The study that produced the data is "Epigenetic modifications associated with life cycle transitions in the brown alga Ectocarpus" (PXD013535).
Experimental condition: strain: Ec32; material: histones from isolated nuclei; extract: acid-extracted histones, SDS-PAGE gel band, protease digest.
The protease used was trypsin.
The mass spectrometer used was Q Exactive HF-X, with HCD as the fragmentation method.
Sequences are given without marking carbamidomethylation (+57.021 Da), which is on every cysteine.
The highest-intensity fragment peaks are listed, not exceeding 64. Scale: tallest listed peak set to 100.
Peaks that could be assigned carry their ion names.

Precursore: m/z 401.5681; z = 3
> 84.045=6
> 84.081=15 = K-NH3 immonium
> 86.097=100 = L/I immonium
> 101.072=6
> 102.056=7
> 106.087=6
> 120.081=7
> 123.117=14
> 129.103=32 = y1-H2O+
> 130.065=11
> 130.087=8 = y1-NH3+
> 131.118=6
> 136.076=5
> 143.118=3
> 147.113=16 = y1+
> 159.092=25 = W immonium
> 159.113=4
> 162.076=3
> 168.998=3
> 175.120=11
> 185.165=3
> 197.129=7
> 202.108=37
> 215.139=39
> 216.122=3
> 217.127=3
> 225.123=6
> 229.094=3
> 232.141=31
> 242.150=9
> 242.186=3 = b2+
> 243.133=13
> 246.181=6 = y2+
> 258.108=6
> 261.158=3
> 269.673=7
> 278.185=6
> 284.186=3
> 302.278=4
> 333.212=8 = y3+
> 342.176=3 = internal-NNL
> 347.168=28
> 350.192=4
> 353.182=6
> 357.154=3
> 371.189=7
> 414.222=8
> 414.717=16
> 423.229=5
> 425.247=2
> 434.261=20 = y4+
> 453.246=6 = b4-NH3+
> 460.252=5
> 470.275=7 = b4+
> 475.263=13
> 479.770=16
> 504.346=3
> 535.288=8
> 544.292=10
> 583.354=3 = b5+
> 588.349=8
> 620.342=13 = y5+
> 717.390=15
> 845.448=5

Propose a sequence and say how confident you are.
IKNNLWTSVK
Confidence: 0.99
Not ruled out: none close

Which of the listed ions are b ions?
b2, b4 and b5.